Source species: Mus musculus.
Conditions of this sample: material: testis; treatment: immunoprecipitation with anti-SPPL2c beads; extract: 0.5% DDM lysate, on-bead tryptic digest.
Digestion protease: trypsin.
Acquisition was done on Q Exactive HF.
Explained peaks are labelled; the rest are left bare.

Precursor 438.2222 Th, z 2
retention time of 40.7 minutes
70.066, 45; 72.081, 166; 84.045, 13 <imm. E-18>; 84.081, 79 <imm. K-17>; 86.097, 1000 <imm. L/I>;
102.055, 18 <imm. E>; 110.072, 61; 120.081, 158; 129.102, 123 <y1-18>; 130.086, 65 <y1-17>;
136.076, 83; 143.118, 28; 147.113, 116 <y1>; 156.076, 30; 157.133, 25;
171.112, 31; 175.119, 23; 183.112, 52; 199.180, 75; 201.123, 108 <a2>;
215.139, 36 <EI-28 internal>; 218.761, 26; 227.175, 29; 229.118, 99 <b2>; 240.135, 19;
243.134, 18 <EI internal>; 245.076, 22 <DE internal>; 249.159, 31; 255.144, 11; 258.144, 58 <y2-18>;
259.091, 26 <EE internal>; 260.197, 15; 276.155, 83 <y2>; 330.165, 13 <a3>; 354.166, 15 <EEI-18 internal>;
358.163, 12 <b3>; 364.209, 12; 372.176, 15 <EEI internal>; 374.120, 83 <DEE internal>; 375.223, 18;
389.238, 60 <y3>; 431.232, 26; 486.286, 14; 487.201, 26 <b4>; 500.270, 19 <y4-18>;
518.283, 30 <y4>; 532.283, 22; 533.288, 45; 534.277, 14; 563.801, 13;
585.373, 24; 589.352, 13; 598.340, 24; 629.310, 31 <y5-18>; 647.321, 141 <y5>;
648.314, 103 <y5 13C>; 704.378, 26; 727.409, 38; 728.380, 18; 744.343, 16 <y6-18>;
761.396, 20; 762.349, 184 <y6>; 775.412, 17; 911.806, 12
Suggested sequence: LDEEIEK
Assignment confidence: low
Next best: IDEELEK [low]
Mass alone cannot separate the I and L versions.